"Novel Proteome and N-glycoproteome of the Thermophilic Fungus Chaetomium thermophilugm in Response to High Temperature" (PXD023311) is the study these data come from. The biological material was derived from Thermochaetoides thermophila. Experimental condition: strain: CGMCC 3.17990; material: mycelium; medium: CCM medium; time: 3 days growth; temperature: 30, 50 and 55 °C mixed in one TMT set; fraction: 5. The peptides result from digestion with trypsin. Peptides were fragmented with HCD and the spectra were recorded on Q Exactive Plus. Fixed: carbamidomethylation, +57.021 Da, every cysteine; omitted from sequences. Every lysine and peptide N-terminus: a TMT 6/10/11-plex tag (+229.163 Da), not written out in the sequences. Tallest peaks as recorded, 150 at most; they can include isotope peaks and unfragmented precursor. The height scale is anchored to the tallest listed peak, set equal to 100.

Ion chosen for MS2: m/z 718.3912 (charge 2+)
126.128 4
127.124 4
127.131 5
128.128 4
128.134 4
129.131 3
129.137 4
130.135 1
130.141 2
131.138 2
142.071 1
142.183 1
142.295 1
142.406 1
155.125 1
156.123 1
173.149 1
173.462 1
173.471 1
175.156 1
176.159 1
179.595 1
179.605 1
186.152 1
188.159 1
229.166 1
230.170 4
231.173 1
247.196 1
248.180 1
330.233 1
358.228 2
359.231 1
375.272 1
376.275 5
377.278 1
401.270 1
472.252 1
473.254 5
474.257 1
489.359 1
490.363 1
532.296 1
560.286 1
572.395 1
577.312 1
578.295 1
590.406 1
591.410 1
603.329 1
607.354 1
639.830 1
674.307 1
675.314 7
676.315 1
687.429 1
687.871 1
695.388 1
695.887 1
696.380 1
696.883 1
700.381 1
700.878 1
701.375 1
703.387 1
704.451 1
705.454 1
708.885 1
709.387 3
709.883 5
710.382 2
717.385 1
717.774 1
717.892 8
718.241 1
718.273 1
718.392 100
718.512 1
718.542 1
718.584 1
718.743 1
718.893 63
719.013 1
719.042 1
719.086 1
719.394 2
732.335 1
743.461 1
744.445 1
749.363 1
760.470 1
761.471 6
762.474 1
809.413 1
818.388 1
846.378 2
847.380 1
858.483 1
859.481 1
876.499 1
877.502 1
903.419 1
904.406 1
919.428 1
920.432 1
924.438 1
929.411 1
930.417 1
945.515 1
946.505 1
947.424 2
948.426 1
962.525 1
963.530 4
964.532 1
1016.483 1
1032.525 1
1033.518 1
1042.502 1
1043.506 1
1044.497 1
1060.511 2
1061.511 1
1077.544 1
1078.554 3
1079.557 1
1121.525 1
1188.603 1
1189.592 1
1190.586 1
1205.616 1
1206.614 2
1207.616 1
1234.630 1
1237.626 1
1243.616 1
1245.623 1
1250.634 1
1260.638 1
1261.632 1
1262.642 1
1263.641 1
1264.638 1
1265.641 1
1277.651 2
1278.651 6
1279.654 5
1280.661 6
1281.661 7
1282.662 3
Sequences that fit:
- QDSDGNTIK (prob. 0.99)
PTMs: only the fixed ones | Molecular formula: C54[13C]8H104N14[15N]2O22 | Monoisotopic mass: 1434.7720 Da | Mass error: -2.9 ppm | Bond coverage: 8 of 8 | Protein's organism: Chaetomium thermophilum | Residues the ladder does not order: none
Matched peaks: 126.128 reporter ion, 127.124 reporter ion, 127.131 reporter ion, 128.128 reporter ion, 128.134 reporter ion, 129.131 reporter ion, 129.137 reporter ion, 130.135 reporter ion, 130.141 reporter ion, 131.138 reporter ion, 230.170 intact tag, 231.173 intact tag 13C, 330.233 a1, 358.228 b1, 359.231 b1 13C, 376.275 y1, 377.278 y1 13C, 473.254 b2, 474.257 b2 13C, 489.359 y2, 490.363 y2 13C, 532.296 a3, 560.286 b3, 572.395 y3-H2O, 590.406 y3, 591.410 y3 13C, 675.314 b4, 676.315 b4 13C, 687.429 y4-NH3, 704.451 y4, 705.454 y4 13C, 709.387 prec-H2O²⁺, 709.883 prec-NH3²⁺, 710.382 prec-NH3²⁺ 13C, 718.392 prec²⁺, 732.335 b5, 743.461 y5-H2O, 744.445 y5-NH3, 761.471 y5, 762.474 y5 13C, 818.388 a6, 846.378 b6, 847.380 b6 13C, 858.483 y6-H2O, 876.499 y6, 877.502 y6 13C, 919.428 a7, 920.432 a7 13C, 929.411 b7-H2O, 930.417 b7-H2O 13C, 945.515 y7-H2O, 946.505 y7-NH3, 947.424 b7, 948.426 b7 13C, 963.530 y7, 964.532 y7 13C, 1042.502 b8-H2O, 1043.506 b8-H2O 13C, 1060.511 b8, 1061.511 b8 13C, 1078.554 y8, 1079.557 y8 13C